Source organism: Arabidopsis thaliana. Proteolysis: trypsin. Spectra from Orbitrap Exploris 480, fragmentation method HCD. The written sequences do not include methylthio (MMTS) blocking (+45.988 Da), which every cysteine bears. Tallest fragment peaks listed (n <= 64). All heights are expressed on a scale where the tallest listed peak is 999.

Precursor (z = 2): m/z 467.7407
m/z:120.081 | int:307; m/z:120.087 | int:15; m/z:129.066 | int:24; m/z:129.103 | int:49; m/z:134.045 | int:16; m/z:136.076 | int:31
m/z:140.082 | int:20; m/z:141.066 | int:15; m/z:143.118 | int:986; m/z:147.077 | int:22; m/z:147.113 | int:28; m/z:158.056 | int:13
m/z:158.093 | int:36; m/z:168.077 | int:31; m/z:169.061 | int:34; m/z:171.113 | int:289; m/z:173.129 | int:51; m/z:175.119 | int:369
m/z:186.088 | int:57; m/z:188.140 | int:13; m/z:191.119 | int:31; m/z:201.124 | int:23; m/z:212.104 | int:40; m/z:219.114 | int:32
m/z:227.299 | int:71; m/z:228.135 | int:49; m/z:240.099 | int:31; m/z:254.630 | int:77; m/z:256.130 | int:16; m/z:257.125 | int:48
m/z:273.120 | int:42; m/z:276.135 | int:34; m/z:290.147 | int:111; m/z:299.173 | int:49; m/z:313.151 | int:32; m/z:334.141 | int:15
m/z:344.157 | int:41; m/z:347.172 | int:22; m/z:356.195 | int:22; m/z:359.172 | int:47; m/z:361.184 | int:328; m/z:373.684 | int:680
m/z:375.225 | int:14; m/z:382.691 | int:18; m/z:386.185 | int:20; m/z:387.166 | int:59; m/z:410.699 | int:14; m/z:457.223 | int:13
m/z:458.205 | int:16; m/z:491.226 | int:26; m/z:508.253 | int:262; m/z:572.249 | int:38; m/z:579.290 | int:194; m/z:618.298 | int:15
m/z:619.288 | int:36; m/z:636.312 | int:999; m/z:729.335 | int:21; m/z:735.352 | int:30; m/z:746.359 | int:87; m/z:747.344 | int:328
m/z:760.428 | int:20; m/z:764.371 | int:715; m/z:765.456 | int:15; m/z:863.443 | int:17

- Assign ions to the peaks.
  175.119 y1, 290.147 y2, 361.184 y3, 508.253 y4, 254.630 y4^2+, 579.290 y5, 636.312 y6, 764.371 y7, 382.691 y7^2+, 863.443 y8, 171.113 b2, 299.173 b3, 356.195 b4, 158.093 y1-17, 273.120 y2-17, 344.157 y3-17, 491.226 y4-17, 618.298 y6-18, 619.288 y6-17, 746.359 y7-18, 747.344 y7-17, 373.684 y7-18^2+, 143.118 a2, 129.066 GA internal, 186.088 QG internal, 191.119 AF-28 internal, 219.114 AF internal, 228.135 VQ internal, 257.125 QGA internal, 276.135 GAF internal, 334.141 FAD internal, 347.172 GAFA internal, 120.081 imm(F)

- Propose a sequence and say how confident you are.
  AVQGAFADR (very strong, 99%)